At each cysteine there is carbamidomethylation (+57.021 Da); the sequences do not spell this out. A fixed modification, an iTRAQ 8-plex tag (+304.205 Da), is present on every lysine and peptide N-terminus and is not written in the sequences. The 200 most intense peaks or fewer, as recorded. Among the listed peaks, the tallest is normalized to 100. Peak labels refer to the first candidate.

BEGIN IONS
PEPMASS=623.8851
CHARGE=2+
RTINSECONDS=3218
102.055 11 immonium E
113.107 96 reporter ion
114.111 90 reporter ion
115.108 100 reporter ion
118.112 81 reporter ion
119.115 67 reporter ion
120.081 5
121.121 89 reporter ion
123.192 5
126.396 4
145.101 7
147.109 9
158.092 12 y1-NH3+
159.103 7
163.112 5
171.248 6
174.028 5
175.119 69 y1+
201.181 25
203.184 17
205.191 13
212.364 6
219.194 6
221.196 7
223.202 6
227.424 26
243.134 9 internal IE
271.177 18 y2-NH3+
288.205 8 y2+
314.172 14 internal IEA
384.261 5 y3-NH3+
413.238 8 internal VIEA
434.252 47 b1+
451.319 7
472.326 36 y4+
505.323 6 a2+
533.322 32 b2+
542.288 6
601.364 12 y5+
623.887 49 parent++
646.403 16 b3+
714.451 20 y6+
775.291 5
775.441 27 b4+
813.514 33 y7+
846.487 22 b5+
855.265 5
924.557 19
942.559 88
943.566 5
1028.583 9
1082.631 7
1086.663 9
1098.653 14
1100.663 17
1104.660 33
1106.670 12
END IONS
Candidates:
#1 EVIEALLR - confident, 99%
Calculated monoisotopic mass: 1245.7599 Da
Precursor error: -3.4 ppm
Share of listed intensity explained: 71%
Bonds covered: 7 of 7
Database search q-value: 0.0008
Residues whose order the peaks leave open: none

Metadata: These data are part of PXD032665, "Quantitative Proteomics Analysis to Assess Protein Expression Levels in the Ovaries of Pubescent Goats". Species sampled: Capra hircus. Conditions of this sample: strain: Anhui white goat; material: ovary; itraq mix: prepubertal and pubertal ovaries. The digest was prepared with trypsin. The mass spectrometer was Q Exactive HF.